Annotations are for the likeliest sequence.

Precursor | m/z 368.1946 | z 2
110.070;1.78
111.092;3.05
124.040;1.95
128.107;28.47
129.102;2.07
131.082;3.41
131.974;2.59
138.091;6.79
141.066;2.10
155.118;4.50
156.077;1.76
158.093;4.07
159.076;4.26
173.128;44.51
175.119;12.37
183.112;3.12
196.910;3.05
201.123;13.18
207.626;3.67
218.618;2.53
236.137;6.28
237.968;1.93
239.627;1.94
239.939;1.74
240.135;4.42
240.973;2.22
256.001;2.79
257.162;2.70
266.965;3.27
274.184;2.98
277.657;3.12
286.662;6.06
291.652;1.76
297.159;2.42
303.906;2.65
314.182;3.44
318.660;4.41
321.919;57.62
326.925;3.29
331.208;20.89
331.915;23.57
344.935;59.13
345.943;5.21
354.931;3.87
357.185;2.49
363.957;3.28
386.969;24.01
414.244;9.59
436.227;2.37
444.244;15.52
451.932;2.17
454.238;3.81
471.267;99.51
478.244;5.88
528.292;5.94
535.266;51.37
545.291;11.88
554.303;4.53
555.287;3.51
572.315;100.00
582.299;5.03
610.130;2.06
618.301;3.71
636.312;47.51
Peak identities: y1-NH3+ 158.093, a2+ 173.128, y1+ 175.119, b2-H2O+ 183.112, b2+ 201.123, y4-CH4SO++ 207.626, y4++ 239.627, b3-H2O+ 240.135, y2-NH3+ 257.162, y2+ 274.184, y6-CH4SO++ 286.662, y3-NH3+ 314.182, y6++ 318.660, y3+ 331.208, y4-CH4SO+ 414.244, y5-CH4SO+ 471.267, y4+ 478.244, y5+ 535.266, y6-CH4SO+ 572.315, y6-H2O+ 618.301, y6+ 636.312
Candidate sequences:
1. VTGM[Oxidation]GVR: 99%
Elemental formula: C29H54N10O10S
Calculated monoisotopic mass: 734.3745 Da
Precursor error: +0.2 ppm
Bond coverage: 6 of 6
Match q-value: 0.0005
Source protein: Caspase-7 (CASP7, P55210)
Residues: 81-87
Species: Homo sapiens
Stretches of unproven order: none

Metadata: Material from Homo sapiens was analysed. Enzyme used for proteolysis: trypsin. Instrument: LTQ Orbitrap Velos; fragmentation: HCD.